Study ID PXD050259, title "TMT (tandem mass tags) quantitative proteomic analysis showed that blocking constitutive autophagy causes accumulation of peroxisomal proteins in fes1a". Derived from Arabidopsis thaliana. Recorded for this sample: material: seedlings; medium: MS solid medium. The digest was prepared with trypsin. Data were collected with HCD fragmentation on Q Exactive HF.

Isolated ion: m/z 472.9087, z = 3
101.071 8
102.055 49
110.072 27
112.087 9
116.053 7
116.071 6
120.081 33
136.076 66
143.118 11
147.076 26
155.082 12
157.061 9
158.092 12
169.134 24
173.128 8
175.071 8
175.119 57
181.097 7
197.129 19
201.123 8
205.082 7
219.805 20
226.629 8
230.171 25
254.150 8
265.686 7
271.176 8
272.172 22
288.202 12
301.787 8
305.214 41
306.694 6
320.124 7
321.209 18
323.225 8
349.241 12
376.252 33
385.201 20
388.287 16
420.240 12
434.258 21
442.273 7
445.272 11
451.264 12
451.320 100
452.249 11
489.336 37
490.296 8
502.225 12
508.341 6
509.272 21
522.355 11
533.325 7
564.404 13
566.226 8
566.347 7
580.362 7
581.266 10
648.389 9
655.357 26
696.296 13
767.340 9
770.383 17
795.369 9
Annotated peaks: 175.119: y1 +R, 581.266: y4 +NYE, 696.296: y5 +D, 795.369: y6 +V, 452.249: b1 +[TMTpro]-M[Oxidation], 509.272: b2 +G, 158.092: y1-NH3, 445.272: b2-CH4SO, 102.055: imm(E), 112.087: imm(R-NH3), 136.076: imm(Y), 305.214: intact tag
Best hit: [TMTpro]-M[Oxidation]GIVDNYER
Reliability: near certain, 99%
Calculated mass: 1415.7040 Da | Precursor mass error: +0.2 ppm | Bonds covered: 6 of 8 | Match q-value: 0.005 | Precursor neutral mass: 1415.704 Da | Order taken from the database: N6-E8